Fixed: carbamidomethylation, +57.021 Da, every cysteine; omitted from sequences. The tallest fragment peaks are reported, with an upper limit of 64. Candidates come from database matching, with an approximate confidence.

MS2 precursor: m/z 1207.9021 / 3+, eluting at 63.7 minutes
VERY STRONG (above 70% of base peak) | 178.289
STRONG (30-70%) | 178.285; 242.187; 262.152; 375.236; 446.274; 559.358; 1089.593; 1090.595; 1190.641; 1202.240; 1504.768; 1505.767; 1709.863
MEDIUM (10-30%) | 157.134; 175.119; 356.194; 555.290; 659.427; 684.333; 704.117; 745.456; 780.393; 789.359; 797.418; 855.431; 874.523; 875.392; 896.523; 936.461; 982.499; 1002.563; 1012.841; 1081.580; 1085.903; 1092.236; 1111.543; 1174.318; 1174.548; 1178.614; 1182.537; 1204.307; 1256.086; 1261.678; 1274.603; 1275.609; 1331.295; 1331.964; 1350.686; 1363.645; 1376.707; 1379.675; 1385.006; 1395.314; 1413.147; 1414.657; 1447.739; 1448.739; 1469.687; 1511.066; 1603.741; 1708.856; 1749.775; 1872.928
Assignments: 175.119: y1 +R; 262.152: y2 +S; 375.236: y3 +L; 446.274: y4 +A; 559.358: y5 +L; 745.456: y7 +SV; 1002.563: y9 +EQ; 1089.593: y10 +S; 1190.641: y11 +T; 1261.678: y12 +A; 1376.707: y13 +D; 1447.739: y14 +A; 1504.768: y15 +G; 1708.856: y17 +GF; 936.461: y18(2+) +Y; 356.194: b4; 555.290: b6 +AQ; 684.333: b7 +E; 797.418: b8 +I; 982.499: b10 +NA; 1111.543: b11 +E; 1274.603: b12 +Y; 1749.775: b17; 780.393: b8-17; 1090.595: y10 M+1; 1275.609: b12 M+1; 1448.739: y14 M+1; 1505.767: y15 M+1; 1709.863: y17 M+1
Possible peptides:
- AANVAQEINAEYGESMAYGFGADATSEQSVLALSR at M+1, probability 85%
Elemental formula: C154H238N42O57S | Matched intensity: 53% | Backbone bonds with an ion: 22 of 34 | Residues whose order the peaks leave open: A1-V4, A5-Q6, N9-A10, G13-A17, G19-F20, E27-Q28, S29-V30

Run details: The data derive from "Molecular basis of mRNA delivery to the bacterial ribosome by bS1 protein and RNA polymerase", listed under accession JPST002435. Sample from Escherichia coli. Sample details: fraction: peptide SEC fraction 5. Protease: trypsin. The instrument was Orbitrap Fusion Lumos, and the fragmentation method was HCD.